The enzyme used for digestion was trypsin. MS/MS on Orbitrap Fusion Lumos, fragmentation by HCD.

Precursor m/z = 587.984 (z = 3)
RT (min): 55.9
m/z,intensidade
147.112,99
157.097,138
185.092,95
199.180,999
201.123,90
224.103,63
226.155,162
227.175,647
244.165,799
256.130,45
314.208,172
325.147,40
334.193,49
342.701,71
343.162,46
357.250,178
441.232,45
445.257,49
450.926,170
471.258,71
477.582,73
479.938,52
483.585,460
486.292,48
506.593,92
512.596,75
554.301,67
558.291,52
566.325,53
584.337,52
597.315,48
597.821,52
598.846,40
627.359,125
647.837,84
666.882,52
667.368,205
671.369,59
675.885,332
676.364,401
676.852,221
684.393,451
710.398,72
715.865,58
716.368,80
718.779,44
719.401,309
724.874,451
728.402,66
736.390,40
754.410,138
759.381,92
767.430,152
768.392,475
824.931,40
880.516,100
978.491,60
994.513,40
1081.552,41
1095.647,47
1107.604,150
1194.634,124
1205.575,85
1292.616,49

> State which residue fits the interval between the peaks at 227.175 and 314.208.
Observed 87.033, residue mass 87.032, matched to serine (S).

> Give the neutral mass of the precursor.
First m/z − 1.00728, then × 3: 1760.930 Da.

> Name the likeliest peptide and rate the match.
LLSPGTSKIT(ph)PTELPK [0.98]

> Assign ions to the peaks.
199.180 a2
244.165 y2
227.175 b2
768.392 y14²⁺
483.585 y13³⁺
724.874 y13²⁺
684.393 y6
675.885 y13-H3PO4²⁺
719.401 y14-H3PO4²⁺
667.368 y6-NH3
357.250 y3
314.208 b3
226.155 y2-H2O
767.430 b8-NH3
157.097 SP-CO internal
627.359 y12-H3PO4²⁺
880.516 b9-NH3
147.112 y1
185.092 SP internal
759.381 y14-H2O²⁺
201.123 LS internal
647.837 y11²⁺
716.368 y13-H2O²⁺ iso1
512.596 y14³⁺
342.701 y6²⁺
471.258 PGTSK internal
978.491 y8
715.865 y13-H2O²⁺
597.821 y10²⁺ iso1
584.337 PGTSKI internal
486.292 y4
597.315 y10²⁺
1095.647 y10-H3PO4
343.162 SPGT internal
441.232 PTEL internal
256.130 PGT internal
598.846 y11-H3PO4²⁺
824.931 y15²⁺